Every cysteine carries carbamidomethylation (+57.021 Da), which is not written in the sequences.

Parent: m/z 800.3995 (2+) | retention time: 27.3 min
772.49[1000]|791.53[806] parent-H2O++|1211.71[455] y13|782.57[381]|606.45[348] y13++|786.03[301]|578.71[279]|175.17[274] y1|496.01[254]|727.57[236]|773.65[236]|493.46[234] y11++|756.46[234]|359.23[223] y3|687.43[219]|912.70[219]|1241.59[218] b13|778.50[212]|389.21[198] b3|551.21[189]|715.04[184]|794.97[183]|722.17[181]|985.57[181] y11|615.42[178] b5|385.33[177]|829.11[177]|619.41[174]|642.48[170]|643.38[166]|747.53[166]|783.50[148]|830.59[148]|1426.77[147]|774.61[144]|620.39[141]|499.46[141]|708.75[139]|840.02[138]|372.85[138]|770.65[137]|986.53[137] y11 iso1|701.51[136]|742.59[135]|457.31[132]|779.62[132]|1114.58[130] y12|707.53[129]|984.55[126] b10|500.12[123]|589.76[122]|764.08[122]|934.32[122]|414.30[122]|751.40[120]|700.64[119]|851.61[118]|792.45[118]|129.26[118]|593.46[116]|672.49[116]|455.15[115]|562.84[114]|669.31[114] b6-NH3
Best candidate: MTRPEAGGPSGAEALR 90%
Modified residues: none | Formula: C65H110N22O23S | Calculated mass: 1598.7835 Da | Precursor mass error: +0.6 ppm | Explained intensity: 28% | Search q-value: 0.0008 | Neutral mass: 1598.784 Da | Stretches of unproven order: M1-R3, A6-S10, G11-E13, A14-L15

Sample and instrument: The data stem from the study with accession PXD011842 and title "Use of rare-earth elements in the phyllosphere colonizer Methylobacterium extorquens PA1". Species of origin: Methylorubrum extorquens PA1. Sample conditions: strain: PA1; material: bacterial cells. Protein cleavage by trypsin. Fragmentation: HCD; instrument: Orbitrap Fusion. Expect fragment mass errors of up to 0.5 m/z.